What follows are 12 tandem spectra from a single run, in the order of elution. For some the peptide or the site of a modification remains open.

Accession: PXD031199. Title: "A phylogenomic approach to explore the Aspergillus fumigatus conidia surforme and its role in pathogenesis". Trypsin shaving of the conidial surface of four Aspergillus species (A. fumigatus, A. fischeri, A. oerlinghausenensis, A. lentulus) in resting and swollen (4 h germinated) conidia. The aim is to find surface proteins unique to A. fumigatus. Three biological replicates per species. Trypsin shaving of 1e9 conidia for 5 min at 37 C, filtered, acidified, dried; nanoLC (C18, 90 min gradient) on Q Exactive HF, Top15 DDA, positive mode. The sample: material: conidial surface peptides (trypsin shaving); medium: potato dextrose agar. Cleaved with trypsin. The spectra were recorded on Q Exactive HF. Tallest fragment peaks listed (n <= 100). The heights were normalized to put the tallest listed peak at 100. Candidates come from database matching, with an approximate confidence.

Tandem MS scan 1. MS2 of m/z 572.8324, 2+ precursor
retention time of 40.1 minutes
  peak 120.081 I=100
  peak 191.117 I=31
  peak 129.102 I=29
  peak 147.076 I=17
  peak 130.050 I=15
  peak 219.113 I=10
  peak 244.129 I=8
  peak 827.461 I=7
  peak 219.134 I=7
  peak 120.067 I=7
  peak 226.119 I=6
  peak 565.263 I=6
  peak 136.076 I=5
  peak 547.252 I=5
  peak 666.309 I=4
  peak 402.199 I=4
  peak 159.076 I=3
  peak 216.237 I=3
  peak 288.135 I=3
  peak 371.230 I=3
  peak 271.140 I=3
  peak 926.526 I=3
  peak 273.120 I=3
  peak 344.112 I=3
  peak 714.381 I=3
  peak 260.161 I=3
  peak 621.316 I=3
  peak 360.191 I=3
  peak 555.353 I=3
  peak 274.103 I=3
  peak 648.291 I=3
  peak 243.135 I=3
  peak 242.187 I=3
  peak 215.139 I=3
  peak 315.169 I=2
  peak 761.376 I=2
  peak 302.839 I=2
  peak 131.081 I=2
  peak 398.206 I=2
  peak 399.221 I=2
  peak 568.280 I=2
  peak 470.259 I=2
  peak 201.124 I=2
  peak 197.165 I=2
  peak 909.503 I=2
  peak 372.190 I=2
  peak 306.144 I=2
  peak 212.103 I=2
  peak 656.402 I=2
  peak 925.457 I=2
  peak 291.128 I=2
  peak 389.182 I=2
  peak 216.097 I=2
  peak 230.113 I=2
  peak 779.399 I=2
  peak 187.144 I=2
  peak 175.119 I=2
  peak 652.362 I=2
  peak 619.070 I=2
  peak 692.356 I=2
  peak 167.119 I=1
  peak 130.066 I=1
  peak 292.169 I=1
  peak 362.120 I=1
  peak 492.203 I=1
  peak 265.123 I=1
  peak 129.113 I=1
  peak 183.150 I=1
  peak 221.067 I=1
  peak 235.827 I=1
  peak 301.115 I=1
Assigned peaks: 120.067 y1, 201.124 y2-H2O, 219.134 y2, 242.187 b2, 371.230 b3, 555.353 b5, 656.402 b6, 827.461 b8, 909.503 b9-NH3, 926.526 b9
Peptide call: IKELATNGVVT
Posterior probability: 0.90
Lower-ranked matches: n/a

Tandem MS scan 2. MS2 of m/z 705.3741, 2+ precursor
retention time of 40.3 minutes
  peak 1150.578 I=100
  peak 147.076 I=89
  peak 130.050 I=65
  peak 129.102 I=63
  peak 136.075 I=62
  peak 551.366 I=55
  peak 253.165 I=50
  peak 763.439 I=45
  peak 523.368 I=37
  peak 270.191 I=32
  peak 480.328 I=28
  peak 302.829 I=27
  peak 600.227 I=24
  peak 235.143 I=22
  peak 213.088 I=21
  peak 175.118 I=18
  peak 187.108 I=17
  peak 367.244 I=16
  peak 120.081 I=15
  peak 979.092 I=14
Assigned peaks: 130.050 y1-NH3, 147.076 y1, 213.088 int(PD), 253.165 b2-NH3, 270.191 b2, 367.244 b3, 480.328 b4, 523.368 a5, 551.366 b5, 600.227 int(PDQSGD), 763.439 b7, 1150.578 b11
Peptide call: LRPLAPDQSGDIQ
Posterior probability: 0.99
Lower-ranked matches: n/a

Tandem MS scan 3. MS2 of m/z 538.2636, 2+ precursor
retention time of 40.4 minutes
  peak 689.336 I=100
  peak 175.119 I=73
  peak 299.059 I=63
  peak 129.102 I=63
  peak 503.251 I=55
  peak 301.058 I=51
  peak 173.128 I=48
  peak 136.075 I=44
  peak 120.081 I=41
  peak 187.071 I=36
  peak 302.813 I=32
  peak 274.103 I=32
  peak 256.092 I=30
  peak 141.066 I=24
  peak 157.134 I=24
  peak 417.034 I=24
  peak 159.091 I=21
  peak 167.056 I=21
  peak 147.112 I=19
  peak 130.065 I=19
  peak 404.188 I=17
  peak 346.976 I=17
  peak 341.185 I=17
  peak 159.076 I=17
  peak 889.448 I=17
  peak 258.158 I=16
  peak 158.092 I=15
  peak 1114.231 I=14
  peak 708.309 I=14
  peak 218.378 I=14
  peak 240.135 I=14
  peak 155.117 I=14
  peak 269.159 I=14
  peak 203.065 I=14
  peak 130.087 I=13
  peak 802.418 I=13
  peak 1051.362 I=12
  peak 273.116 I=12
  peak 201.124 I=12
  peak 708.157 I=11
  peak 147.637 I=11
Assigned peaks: 158.092 y1-NH3, 159.076 a2, 159.091 Imm-W, 175.119 y1, 187.071 b2, 256.092 b3-H2O, 273.116 y2-NH3, 274.103 b3, 404.188 y3, 503.251 y4, 689.336 y5, 802.418 y6, 889.448 y7
Peptide call: ADSIWVNDR
Posterior probability: 0.99
Lower-ranked matches: n/a

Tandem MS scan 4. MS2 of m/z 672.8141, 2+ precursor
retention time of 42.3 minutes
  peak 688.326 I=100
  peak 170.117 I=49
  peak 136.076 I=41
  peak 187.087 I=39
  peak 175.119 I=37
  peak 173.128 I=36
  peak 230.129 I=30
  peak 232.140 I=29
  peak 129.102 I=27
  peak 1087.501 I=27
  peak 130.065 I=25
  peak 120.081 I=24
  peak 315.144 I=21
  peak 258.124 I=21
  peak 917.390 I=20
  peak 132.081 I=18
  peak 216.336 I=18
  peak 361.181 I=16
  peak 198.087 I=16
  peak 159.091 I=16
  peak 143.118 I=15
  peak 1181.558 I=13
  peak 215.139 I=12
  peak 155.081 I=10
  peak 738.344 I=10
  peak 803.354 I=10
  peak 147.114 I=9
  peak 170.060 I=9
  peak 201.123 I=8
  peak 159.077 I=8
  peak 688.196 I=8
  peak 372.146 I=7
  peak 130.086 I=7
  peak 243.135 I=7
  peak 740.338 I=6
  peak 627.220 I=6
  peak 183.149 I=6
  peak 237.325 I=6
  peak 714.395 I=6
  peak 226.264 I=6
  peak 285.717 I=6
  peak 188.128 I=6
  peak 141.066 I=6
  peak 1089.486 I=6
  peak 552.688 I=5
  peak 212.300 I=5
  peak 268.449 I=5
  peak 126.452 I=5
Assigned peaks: 159.091 Imm-W, 175.119 y1, 230.129 a2, 258.124 b2, 315.144 b3, 361.181 y3, 688.326 y6, 803.354 y7, 917.390 y8, 1087.501 y10
Peptide call: AWGINDPTEGER
Posterior probability: 0.99
Lower-ranked matches: n/a

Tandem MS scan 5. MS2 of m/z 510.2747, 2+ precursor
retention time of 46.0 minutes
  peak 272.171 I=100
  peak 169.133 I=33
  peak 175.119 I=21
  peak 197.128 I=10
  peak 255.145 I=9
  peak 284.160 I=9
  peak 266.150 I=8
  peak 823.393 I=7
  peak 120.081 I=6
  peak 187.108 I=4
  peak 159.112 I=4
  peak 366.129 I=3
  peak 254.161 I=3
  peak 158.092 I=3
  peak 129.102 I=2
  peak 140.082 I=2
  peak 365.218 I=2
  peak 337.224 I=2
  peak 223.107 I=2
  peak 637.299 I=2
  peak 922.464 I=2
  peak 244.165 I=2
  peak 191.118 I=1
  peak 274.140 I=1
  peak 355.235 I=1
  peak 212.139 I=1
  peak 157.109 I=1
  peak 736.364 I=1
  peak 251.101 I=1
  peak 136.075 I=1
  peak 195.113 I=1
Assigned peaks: 120.081 Imm-F, 129.102 y1-H2O, 191.118 a2, 244.165 y2
Peptide call: FAVDELTPK
Posterior probability: 0.40
Lower-ranked matches: PPAVQHSQR, probability 0.10

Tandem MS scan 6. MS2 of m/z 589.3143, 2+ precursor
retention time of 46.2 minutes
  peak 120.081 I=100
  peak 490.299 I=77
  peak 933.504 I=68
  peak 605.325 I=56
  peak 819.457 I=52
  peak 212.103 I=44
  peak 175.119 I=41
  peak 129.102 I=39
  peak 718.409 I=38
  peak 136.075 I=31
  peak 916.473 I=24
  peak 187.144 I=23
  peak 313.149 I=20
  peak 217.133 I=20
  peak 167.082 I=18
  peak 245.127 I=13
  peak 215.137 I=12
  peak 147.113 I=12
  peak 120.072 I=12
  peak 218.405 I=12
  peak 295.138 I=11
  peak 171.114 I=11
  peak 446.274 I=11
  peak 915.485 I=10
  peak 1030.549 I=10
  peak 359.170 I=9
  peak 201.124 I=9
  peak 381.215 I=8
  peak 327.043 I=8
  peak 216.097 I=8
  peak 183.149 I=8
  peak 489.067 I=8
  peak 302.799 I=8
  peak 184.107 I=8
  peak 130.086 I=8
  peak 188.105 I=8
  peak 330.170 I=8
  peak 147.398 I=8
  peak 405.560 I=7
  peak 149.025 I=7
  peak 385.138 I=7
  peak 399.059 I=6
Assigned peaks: 120.081 Imm-F, 175.119 y1, 184.107 int(PN-CO), 187.144 int(TL-CO), 188.105 int(NT-CO), 212.103 int(PN), 215.137 int(TL), 216.097 int(NT), 217.133 a2, 245.127 b2, 295.138 int(PNT-H2O), 313.149 int(PNT), 359.170 b3, 490.299 y4, 605.325 y5, 718.409 y6, 819.457 y7, 915.485 y8-H2O, 916.473 y8-NH3, 933.504 y8, 1030.549 y9
Peptide call: FPNTLDTTIR
Posterior probability: 0.99
Lower-ranked matches: n/a

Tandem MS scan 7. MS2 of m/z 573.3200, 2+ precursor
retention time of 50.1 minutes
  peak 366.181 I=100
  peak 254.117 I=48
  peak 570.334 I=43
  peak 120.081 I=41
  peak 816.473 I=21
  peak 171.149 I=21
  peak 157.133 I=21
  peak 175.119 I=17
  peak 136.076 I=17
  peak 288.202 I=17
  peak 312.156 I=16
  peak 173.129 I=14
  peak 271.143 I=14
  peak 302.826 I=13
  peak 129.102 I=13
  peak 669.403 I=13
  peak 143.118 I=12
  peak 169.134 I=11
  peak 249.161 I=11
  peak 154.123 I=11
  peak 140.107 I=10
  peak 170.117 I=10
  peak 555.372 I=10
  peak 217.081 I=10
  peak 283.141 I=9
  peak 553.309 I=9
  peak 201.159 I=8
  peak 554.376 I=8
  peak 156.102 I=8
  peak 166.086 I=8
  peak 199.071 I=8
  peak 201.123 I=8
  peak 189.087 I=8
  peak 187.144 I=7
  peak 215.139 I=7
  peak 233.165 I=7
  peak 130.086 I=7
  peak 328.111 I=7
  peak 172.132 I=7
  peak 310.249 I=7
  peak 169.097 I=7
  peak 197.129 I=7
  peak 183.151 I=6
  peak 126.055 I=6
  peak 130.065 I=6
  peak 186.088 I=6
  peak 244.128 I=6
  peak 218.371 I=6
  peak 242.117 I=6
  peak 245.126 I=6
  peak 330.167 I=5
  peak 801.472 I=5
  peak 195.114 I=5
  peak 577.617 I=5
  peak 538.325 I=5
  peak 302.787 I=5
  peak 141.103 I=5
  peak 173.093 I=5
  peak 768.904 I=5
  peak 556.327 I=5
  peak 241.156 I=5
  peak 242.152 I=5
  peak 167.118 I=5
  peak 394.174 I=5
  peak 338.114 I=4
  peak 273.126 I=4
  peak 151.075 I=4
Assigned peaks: 120.081 Imm-F, 175.119 y1, 189.087 a2, 199.071 b2-H2O, 217.081 b2, 283.141 int(PAN), 288.202 y2, 312.156 b3-H2O, 330.167 b3, 553.309 y5-NH3, 570.334 y5, 669.403 y6, 816.473 y7
Peptide call: DTIFVPANIR
Posterior probability: 0.99
Lower-ranked matches: n/a

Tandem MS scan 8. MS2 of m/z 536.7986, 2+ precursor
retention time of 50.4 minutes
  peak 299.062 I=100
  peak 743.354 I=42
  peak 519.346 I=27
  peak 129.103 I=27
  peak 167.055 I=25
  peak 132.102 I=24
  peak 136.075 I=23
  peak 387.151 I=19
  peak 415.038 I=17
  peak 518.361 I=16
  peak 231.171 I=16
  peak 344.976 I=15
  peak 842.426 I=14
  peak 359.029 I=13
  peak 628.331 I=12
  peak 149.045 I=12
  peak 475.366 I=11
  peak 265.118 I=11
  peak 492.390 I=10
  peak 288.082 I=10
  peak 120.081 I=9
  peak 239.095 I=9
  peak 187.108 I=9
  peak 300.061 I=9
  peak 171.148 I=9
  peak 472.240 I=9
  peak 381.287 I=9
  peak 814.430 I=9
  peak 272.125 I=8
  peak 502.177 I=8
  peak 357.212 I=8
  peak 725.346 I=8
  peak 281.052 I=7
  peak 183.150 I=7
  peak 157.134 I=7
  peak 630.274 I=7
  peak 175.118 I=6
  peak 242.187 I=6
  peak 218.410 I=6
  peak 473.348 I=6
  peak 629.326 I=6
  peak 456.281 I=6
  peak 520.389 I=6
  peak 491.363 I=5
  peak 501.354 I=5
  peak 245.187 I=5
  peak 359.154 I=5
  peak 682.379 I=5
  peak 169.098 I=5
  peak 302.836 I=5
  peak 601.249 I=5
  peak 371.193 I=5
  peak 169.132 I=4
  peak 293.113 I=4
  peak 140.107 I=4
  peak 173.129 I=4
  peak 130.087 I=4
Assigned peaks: 132.102 y1, 231.171 y2, 242.187 b2, 272.125 int(DGV), 288.082 int(DDG), 357.212 b3, 359.154 int(KDD), 371.193 int(GVDV), 387.151 int(DDGV), 472.240 b4, 628.331 b6, 725.346 b7-H2O, 743.354 b7, 814.430 a8, 842.426 b8
Peptide call: LKDDGVDVVL
Posterior probability: 0.99
Lower-ranked matches: n/a

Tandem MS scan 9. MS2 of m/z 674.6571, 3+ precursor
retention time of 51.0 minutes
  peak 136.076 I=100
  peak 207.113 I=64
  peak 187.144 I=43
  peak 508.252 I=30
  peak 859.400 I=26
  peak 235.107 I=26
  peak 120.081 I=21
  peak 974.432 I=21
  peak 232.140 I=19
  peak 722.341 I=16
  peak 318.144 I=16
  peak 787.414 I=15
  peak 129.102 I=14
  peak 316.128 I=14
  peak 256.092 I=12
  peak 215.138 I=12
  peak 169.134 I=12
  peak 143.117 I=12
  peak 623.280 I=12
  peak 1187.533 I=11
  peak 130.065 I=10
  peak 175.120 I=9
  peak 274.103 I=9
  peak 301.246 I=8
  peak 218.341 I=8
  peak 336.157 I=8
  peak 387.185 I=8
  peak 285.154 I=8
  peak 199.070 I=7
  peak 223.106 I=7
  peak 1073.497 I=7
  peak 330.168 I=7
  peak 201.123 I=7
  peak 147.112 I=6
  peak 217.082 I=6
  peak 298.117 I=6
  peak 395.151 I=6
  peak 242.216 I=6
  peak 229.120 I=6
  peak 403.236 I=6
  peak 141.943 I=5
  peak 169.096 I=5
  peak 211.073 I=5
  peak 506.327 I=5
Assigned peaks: 120.081 Imm-F, 136.076 Imm-Y, 175.120 y1, 187.144 int(TI-CO), 199.070 int(DT-H2O), 201.123 int(ID-CO), 207.113 a2, 215.138 int(TI), 217.082 int(DT), 229.120 int(ID), 232.140 y2, 235.107 b2, 256.092 int(DTG-H2O), 274.103 int(DTG), 285.154 int(GIN), 318.144 b3-H2O, 330.168 int(TID), 336.157 b3, 387.185 int(IDTG), 508.252 y4, 623.280 y5, 722.341 b7, 859.400 y7, 974.432 y8, 1073.497 y9, 1187.533 y10
Peptide call: AYTIDTGINVDHVDFEGR
Posterior probability: 0.99
Lower-ranked matches: n/a

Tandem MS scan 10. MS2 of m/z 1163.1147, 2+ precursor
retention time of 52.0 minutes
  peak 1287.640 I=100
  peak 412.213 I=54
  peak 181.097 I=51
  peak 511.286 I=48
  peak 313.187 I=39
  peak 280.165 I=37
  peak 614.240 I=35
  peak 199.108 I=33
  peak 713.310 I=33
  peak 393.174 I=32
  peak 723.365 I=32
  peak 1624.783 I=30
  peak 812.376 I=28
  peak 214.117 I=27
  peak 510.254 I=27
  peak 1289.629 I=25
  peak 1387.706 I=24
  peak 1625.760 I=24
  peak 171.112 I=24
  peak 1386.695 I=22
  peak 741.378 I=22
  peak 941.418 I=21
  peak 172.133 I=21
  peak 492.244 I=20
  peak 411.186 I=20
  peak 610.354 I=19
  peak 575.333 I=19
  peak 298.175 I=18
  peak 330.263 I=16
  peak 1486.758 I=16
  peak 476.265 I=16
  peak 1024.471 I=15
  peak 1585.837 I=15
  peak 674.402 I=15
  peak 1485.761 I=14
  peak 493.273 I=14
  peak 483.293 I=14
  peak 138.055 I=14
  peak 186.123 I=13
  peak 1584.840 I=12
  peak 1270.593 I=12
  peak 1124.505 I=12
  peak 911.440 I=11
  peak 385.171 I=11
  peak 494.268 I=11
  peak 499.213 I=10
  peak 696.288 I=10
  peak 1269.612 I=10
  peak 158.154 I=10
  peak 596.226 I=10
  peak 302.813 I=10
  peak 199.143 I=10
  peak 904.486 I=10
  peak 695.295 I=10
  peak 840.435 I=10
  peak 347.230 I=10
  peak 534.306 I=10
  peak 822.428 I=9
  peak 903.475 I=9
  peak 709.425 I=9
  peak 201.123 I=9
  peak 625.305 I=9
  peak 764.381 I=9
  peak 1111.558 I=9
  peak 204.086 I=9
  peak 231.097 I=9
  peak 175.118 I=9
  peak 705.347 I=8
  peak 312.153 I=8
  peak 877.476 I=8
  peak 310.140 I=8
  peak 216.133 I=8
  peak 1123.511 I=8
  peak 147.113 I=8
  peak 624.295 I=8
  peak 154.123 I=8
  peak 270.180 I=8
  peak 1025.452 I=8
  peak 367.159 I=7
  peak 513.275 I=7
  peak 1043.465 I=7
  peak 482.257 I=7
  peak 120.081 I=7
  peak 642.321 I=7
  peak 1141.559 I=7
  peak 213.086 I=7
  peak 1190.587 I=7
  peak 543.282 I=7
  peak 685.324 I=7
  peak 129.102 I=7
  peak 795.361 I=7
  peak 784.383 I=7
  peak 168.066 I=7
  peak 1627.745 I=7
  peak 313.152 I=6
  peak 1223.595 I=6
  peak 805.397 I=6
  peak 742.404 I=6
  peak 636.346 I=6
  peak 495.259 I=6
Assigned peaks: 129.102 y1-H2O, 147.113 y1, 213.086 b2-H2O, 231.097 b2, 280.165 int(PTV-H2O), 298.175 int(PTV), 310.140 b3-H2O, 313.187 int(VNV), 347.230 y3, 385.171 int(PGTE), 411.186 b4-H2O, 476.265 y4, 499.213 int(PGTEN), 510.254 b5-H2O, 511.286 int(PTVNV), 575.333 y5, 610.354 int(PTVNVV), 614.240 int(PGTEND), 624.295 b6-H2O, 642.321 b6, 674.402 y6, 723.365 b7-H2O, 741.378 b7, 822.428 b8-H2O, 840.435 b8, 903.475 y8, 904.486 y8 isotope, 1190.587 y11, 1269.612 y12-H2O, 1270.593 y12-NH3, 1287.640 y12, 1386.695 y13, 1387.706 y13 isotope, 1485.761 y14, 1486.758 y14 isotope, 1584.840 y15, 1585.837 y15 isotope
Peptide call: ETPTVNVVVVPGTENDVVETVK
Posterior probability: 0.99
Lower-ranked matches: n/a

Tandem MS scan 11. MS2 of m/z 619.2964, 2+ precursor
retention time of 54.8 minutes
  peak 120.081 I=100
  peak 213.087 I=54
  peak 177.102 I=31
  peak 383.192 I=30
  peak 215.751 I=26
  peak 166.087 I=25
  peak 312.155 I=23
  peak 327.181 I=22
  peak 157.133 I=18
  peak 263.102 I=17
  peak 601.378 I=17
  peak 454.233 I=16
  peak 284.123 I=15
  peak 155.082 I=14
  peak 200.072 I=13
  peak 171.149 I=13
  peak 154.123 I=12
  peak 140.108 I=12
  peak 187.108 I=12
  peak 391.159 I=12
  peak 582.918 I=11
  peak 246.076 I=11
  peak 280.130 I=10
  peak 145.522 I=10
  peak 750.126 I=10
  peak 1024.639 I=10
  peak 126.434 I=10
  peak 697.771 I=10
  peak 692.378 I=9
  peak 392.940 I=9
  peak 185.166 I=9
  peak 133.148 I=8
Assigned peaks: -
Peptide call: no peptide assigned

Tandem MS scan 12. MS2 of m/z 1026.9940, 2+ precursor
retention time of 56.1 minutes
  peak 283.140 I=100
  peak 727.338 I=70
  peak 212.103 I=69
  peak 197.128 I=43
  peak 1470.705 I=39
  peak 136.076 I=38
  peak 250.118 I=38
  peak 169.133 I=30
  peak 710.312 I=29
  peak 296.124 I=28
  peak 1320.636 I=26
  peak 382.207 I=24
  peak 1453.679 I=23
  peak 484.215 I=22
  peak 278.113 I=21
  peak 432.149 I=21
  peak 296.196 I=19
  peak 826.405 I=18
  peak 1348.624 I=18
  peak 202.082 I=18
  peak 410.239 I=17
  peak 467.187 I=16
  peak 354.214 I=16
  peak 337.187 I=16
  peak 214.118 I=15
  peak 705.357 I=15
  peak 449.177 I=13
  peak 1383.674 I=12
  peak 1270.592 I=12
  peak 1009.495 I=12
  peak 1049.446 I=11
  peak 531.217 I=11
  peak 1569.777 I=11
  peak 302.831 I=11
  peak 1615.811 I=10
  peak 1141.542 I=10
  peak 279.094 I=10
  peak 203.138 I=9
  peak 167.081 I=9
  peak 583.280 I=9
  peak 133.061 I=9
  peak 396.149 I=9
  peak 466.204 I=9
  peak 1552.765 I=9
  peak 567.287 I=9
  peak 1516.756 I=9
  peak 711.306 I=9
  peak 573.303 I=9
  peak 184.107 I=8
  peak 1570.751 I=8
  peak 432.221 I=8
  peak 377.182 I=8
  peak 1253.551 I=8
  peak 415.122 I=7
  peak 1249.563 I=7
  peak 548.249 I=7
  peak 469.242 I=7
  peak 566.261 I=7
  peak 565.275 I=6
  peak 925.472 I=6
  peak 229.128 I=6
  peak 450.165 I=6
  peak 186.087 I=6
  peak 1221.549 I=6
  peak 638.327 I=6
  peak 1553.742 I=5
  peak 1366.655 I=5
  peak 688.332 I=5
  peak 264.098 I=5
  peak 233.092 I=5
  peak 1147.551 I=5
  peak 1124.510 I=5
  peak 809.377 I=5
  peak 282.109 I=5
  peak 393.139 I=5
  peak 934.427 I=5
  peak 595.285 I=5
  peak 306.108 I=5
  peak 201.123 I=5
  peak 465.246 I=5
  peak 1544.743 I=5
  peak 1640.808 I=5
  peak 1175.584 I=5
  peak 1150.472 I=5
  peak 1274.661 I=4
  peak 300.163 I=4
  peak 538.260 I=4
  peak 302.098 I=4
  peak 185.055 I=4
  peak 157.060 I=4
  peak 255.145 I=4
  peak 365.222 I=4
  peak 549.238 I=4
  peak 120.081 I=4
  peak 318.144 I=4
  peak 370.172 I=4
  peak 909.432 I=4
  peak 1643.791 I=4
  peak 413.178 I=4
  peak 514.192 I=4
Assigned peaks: 133.061 y1, 136.076 Imm-Y, 185.055 b2-NH3, 202.082 b2, 278.113 y2-H2O, 279.094 y2-NH3, 282.109 b3-NH3, 283.140 int(PNA), 296.124 y2, 296.196 int(VVP), 377.182 int(VNY), 382.207 int(PNAV), 393.139 y3-NH3, 396.149 b4-NH3, 410.239 int(PVVN), 413.178 b4, 466.204 b5-H2O, 467.187 b5-NH3, 469.242 int(PNAVS), 484.215 b5, 565.275 b6-H2O, 566.261 b6-NH3, 573.303 int(PVVNY), 583.280 b6, 688.332 y6-NH3, 705.357 y6, 934.427 b9, 1049.446 b10, 1249.563 b12, 1253.551 y11-NH3, 1270.592 y11, 1320.636 a13, 1348.624 b13, 1366.655 y12-NH3, 1383.674 y12, 1453.679 y13-NH3, 1470.705 y13, 1516.756 a15, 1544.743 b15, 1569.777 y14, 1640.808 y15
Peptide call: SNPNAVSLEDTVVPVVNYN with a sodium ion in place of a proton (+21.982 Da); the site is not settled
Posterior probability: 0.90
Lower-ranked matches: n/a